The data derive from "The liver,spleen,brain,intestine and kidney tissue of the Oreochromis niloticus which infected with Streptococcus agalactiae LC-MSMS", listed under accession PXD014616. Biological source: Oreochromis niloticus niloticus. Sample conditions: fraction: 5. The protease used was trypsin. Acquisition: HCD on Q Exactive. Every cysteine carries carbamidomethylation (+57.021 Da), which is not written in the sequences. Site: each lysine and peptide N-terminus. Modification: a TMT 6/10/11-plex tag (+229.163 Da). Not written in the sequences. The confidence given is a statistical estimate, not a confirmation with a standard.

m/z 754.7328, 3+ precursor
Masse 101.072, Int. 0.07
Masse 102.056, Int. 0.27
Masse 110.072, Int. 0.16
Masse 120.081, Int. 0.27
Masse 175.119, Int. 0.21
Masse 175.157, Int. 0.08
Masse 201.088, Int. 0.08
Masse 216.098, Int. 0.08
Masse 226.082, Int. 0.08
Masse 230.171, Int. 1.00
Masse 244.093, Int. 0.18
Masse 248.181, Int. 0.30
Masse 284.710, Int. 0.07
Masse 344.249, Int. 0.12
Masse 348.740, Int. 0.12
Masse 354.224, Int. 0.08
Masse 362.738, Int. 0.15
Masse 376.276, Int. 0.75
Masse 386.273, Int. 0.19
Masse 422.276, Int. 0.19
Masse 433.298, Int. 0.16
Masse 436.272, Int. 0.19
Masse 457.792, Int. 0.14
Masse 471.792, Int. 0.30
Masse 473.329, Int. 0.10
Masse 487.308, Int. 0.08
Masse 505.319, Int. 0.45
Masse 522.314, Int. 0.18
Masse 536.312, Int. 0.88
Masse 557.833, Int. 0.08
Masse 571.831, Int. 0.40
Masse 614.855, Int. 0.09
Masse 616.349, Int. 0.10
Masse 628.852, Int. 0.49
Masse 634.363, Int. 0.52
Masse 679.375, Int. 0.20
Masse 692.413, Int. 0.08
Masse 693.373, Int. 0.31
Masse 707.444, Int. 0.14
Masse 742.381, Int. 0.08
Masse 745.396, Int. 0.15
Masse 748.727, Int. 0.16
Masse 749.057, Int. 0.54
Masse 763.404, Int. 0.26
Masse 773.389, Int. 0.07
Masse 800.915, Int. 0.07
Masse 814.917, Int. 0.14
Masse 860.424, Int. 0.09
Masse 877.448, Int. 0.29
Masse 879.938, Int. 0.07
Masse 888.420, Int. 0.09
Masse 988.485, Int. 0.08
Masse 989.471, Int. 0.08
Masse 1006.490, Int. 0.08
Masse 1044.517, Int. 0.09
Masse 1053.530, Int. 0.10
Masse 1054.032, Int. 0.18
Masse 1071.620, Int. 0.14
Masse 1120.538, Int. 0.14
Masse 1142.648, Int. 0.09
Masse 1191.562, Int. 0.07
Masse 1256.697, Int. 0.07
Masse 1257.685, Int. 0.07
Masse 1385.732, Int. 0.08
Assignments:
376.28 → y1
505.32 → y2
634.36 → y3
763.40 → y4
877.45 → y5
1006.49 → y6
1120.54 → y7
1191.56 → y8
386.27 → b1
362.74 → b4²⁺
436.27 → b5²⁺
471.79 → b6²⁺
1071.62 → b7
536.31 → b7²⁺
1142.65 → b8
571.83 → b8²⁺
1256.70 → b9
628.85 → b9²⁺
1385.73 → b10
693.37 → b10²⁺
814.92 → b12²⁺
487.31 → y2-H2O
616.35 → y3-H2O
745.40 → y4-H2O
860.42 → y5-NH3
988.49 → y6-H2O
989.47 → y6-NH3
707.44 → b4-NH3
354.22 → b4-NH3²⁺
748.73 → p-H2O³⁺
749.06 → p-NH3³⁺
201.09 → internal AE
216.10 → internal NE-CO
226.08 → internal NE-H2O
244.09 → internal NE
101.07 → immonium Q
102.06 → immonium E
120.08 → immonium F
230.17 → cleaved tag
Proposed sequence: RPLQFAEANENEEEK (0.99)
Formula: C92[13C]8H158N24[15N]2O33 | Calculated mass: 2261.1694 Da | Bond coverage: 12 of 14 | Protein: Calpain, small subunit 1 b (CAPNS1, I3IY74) | Protein's organism: Oreochromis niloticus | Residues whose order the peaks leave open: P2-Q4